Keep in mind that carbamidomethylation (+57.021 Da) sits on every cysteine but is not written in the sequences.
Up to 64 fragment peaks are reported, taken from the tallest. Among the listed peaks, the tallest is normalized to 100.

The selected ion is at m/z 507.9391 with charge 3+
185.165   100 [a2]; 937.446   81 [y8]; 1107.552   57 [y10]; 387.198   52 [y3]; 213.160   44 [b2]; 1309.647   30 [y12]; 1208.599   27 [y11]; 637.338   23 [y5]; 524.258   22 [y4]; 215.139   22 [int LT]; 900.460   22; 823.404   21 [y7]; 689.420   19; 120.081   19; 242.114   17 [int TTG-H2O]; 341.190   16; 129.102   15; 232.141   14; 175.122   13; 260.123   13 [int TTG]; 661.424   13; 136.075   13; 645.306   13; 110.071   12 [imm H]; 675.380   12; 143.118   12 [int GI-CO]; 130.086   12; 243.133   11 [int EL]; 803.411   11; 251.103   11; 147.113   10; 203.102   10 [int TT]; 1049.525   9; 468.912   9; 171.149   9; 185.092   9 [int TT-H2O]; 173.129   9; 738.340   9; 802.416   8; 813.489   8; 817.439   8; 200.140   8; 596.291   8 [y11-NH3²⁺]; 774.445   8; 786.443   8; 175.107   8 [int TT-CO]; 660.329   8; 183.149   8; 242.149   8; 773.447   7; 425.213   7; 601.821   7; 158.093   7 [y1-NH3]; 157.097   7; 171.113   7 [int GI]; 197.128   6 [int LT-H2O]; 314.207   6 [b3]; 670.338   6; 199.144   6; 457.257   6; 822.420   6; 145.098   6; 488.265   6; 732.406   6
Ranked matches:
* VLTTGINGELHPS[Formyl]R - probable, 90%
Monoisotopic mass: 1520.7947 Da
Bonds covered: 8 of 13
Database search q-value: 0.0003
Order not shown by the fragments: V1-L2, G5-I6, G8-E9, P12-R14

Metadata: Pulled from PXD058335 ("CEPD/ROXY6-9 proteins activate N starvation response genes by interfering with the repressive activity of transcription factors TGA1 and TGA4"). Sample source (organism): Arabidopsis thaliana. Recorded for this sample: strain: Col-0; material: root; treatment: biotin 150 µM, 1 h; extract: streptavidin pull-down of biotinylated proteins. The digest was prepared with trypsin. Mass spectrometer used: Q Exactive HF. The software merged each recognised isotope cluster into one peak at charge 1.